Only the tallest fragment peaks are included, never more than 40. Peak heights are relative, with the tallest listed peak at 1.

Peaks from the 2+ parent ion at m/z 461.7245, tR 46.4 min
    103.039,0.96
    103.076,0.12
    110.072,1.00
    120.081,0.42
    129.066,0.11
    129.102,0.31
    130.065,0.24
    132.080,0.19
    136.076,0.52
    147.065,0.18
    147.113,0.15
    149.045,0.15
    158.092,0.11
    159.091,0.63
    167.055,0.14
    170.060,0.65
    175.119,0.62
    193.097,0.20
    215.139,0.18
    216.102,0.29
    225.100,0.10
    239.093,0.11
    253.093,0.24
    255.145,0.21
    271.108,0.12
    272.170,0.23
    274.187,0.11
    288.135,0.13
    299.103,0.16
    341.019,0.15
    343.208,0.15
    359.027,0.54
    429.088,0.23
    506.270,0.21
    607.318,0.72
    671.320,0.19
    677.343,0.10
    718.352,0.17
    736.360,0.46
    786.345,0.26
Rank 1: WETYAPR
Match probability: 0.99
Alternatives: n/a
Modifications: none
Chemical formula: C43H59N11O12
Precursor mass error: -0.0 ppm
Intensity explained: 35%
Bonds covered: 6 of 6
Observed mass: 921.434 Da
Order taken from the database: none
Peak annotations:
    103.039,0.96 (none)
    103.076,0.12 (none)
    110.072,1.00 (none)
    120.081,0.42 (none)
    129.066,0.11 (none)
    129.102,0.31 (none)
    130.065,0.24 (none)
    132.080,0.19 (none)
    136.076,0.52 (Y immonium)
    147.065,0.18 (none)
    147.113,0.15 (none)
    149.045,0.15 (none)
    158.092,0.11 (y1-NH3+)
    159.091,0.63 (W immonium)
    167.055,0.14 (none)
    170.060,0.65 (none)
    175.119,0.62 (y1+)
    193.097,0.20 (none)
    215.139,0.18 (none)
    216.102,0.29 (none)
    225.100,0.10 (none)
    239.093,0.11 (none)
    253.093,0.24 (none)
    255.145,0.21 (y2-NH3+)
    271.108,0.12 (none)
    272.170,0.23 (y2+)
    274.187,0.11 (none)
    288.135,0.13 (a2+)
    299.103,0.16 (none)
    341.019,0.15 (none)
    343.208,0.15 (y3+)
    359.027,0.54 (none)
    429.088,0.23 (none)
    506.270,0.21 (y4+)
    607.318,0.72 (y5+)
    671.320,0.19 (none)
    677.343,0.10 (none)
    718.352,0.17 (y6-H2O+)
    736.360,0.46 (y6+)
    786.345,0.26 (none)

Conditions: Digestion enzyme: trypsin. Measured on Q Exactive HF (HCD).